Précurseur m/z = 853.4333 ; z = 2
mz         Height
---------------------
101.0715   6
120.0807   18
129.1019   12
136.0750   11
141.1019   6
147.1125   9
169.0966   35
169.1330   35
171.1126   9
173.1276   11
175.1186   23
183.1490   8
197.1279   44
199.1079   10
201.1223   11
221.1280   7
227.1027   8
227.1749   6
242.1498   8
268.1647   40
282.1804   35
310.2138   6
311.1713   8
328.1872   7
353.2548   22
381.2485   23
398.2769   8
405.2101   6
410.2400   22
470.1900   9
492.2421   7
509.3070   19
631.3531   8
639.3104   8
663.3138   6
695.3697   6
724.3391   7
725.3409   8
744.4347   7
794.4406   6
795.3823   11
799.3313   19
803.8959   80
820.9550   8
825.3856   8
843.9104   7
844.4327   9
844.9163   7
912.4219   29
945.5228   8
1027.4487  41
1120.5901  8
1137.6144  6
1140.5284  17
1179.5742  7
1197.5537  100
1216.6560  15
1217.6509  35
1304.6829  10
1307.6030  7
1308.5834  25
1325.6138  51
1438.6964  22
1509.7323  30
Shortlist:
1. VPALQGLDLC[+57.0215]FSTER, probability 0.99
Modified residues: carbamidomethylation on C10
Calculated mass: 1704.8505 Da
Precursor mass error: +0.9 ppm
Share of listed intensity explained: 75%
Bonds covered: 13 of 14
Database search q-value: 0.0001
Order not fixed by the main ion series: T13-E14
Annotated peaks: y(1) = 175.12 | y(3) = 405.21 | y(4) = 492.24 | y(5) = 639.31 | y(6) = 799.33 | y(7) = 912.42 | y(8) = 1027.45 | y(9) = 1140.53 | y(10) = 1197.55 | y(11) = 1325.61 | y(11)++ = 663.31 | y(12) = 1438.70 | y(13) = 1509.73 | y(14)++ = 803.90 | b(2) = 197.13 | b(3) = 268.16 | b(4) = 381.25 | b(5) = 509.31 | b(8) = 794.44 | y(11)-H2O = 1307.60 | y(11)-NH3 = 1308.58 | y(14)-NH3++ = 795.38 | a(2) = 169.13 | a(4) = 353.25 | parent-H2O++ = 844.43 | parent-NH3++ = 844.92 | internal PA-CO = 141.10 | internal PA = 169.10 | internal GL = 171.11 | internal LQ = 242.15 | internal PAL = 282.18 | internal PALQ = 410.24 | imm. Q = 101.07 | imm. F = 120.08

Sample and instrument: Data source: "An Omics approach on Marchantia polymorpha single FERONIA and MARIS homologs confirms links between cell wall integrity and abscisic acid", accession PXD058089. The biological material was derived from Marchantia polymorpha. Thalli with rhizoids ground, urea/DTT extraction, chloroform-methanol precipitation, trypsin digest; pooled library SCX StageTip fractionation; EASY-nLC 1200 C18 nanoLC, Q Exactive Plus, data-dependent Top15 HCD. Recorded for this sample: run type: fraction series; material: thallus with rhizoids; pooled conditions: Tak-1, Tak-2, Mpfer-1, Mpmri-1; extract: strong cation exchange fractionation; fraction: SCX fraction 7. Cleavage enzyme: trypsin. Which instrument and fragmentation? Q Exactive Plus and HCD.